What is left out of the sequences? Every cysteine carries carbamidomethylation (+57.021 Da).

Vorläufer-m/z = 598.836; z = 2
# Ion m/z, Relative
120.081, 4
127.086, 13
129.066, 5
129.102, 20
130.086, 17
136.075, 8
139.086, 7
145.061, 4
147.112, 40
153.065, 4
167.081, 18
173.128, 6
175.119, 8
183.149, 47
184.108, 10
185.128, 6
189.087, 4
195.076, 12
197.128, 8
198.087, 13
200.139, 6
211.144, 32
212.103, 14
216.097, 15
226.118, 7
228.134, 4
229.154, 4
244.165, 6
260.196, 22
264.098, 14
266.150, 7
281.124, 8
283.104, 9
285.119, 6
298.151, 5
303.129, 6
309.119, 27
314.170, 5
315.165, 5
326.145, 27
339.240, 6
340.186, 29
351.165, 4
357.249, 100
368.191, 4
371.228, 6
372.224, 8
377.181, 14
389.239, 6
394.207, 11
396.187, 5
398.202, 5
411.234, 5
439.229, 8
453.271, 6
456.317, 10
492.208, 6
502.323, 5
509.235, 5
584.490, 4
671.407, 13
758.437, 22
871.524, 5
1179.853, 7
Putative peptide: [+26.0157]-QGNLSSQVPLK
How sure: high
Competing matches: none in contention
Bond coverage: 8 of 10
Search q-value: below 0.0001
From protein: DNA-dependent protein kinase catalytic subunit (PRKDC, P78527)
Protein positions: 3148-3158
Observed mass: 1195.657 Da
Residues whose order the peaks leave open: Q1-G2, S6-Q7
Fragment matches: y_1 +K = 147.112, y_2 +L = 260.196, y_3 +P = 357.249, y_4 +V = 456.317, y_6 +SQ = 671.407, y_7 +S = 758.437, y_8 +L = 871.524, b_2 +[+26.0157]-QG = 212.103, b_3 +N = 326.145, b_4 +L = 439.229, y_1-H2O = 129.102, y_1-NH3 = 130.086, y_3-H2O = 339.240, b_2-NH3 = 195.076, b_3-NH3 = 309.119, b_5-NH3 = 509.235, a_1 = 127.086, a_2 = 184.108, a_3 = 298.151, a_4 = 411.234, int PL-CO = 183.149, int VP = 197.128, int SQ-H2O = 198.087, int NL-CO = 200.139, int PL = 211.144, int SQ = 216.097, int NL = 228.134, int SSQ-H2O = 285.119, int SSQ = 303.129, int NLS = 315.165

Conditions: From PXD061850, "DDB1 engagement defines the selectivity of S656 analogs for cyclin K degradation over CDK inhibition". This sample is of Homo sapiens origin. Sample conditions: strain: OCI-AML5; material: cells. Protein digestion was performed with trypsin. Run on Q Exactive HF, fragmented with HCD.